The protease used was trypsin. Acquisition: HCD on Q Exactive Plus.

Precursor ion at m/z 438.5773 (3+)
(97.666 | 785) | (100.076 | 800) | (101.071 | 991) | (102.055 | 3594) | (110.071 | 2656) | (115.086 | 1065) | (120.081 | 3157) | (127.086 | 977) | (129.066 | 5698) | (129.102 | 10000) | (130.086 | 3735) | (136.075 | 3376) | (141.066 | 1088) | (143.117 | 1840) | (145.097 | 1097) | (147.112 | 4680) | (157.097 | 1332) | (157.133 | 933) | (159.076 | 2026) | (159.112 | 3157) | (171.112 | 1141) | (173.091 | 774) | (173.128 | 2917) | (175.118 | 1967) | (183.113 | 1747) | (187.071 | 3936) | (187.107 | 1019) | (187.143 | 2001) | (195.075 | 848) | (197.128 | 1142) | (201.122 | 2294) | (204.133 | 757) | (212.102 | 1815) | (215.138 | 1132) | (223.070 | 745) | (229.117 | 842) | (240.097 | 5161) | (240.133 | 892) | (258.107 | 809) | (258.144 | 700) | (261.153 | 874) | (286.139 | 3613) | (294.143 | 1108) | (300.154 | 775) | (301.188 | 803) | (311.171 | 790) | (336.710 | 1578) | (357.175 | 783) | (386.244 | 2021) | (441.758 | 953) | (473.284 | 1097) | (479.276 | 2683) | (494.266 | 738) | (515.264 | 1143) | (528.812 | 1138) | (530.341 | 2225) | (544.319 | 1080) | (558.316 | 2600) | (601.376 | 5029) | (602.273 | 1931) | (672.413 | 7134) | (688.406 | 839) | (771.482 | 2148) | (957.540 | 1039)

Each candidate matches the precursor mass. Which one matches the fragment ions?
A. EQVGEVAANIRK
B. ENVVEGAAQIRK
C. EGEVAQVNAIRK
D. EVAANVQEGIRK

Option: A; peptide: EQVGEVAANIRK. The number of matched b and y ions is 13 for A, 1 for B, 4 for C and 3 for D.

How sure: near certain
Fragment assignments: 101.071 is immonium Q, 102.055 is a1, 129.102 is y1-H2O, 130.086 is y1-NH3, 147.112 is y1, 240.097 is b2-H2O, 258.107 is b2, 286.139 is int(VGE), 300.154 is int(EVA), 301.188 is y5²⁺, 336.710 is y6²⁺, 357.175 is b3, 386.244 is y7²⁺, 441.758 is y8-H2O²⁺, 479.276 is y9²⁺, 528.812 is y10²⁺, 530.341 is y4, 601.376 is y5, 672.413 is y6, 771.482 is y7, 957.540 is y9